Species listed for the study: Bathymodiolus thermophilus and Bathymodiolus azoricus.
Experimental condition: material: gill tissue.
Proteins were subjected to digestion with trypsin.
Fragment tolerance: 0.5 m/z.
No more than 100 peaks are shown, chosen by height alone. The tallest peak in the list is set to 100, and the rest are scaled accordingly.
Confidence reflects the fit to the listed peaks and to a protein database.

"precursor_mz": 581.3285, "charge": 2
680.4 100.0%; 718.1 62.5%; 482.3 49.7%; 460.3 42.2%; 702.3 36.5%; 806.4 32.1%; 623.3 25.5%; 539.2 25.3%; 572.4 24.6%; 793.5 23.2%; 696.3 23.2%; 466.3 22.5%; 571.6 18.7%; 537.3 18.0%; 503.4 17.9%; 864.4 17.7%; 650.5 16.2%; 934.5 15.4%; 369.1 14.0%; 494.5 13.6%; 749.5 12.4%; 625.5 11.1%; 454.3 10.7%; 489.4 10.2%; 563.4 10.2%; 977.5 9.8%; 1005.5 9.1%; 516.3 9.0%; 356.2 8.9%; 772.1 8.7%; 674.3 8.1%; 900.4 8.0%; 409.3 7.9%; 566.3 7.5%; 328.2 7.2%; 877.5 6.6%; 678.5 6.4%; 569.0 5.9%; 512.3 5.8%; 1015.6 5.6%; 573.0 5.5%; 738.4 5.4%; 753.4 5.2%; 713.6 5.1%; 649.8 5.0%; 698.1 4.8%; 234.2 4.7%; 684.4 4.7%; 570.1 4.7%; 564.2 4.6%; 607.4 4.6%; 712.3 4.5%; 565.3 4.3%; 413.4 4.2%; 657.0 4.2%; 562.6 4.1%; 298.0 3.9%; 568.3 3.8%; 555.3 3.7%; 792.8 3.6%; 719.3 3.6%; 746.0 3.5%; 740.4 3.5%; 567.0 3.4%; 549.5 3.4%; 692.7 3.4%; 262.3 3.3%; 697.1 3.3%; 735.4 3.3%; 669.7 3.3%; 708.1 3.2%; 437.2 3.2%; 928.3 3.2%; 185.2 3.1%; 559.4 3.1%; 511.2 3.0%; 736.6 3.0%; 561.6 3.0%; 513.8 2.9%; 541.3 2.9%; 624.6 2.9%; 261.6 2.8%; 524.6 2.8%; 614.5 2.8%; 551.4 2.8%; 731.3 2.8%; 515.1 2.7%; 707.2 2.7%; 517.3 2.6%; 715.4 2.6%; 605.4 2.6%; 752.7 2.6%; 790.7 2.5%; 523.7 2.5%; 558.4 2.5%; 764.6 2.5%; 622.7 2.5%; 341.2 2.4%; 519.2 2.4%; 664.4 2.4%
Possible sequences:
* ALLALGYPESK: very high
Calculated mass: 1160.6441 Da | Bonds covered: 8 of 10 | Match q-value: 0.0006 | Order not fixed by the main ion series: A1-L2, P8-E9
Explained peaks: 680.4 y6, 482.3 b5, 460.3 y4, 702.3 b7, 623.3 y5, 539.2 b6, 572.4 prec-H2O++, 793.5 y7, 864.4 y8, 369.1 b4, 454.3 a5, 489.4 y9++, 977.5 y9, 1015.6 b10, 234.2 y2, 684.4 b7-H2O, 185.2 b2, 605.4 y5-H2O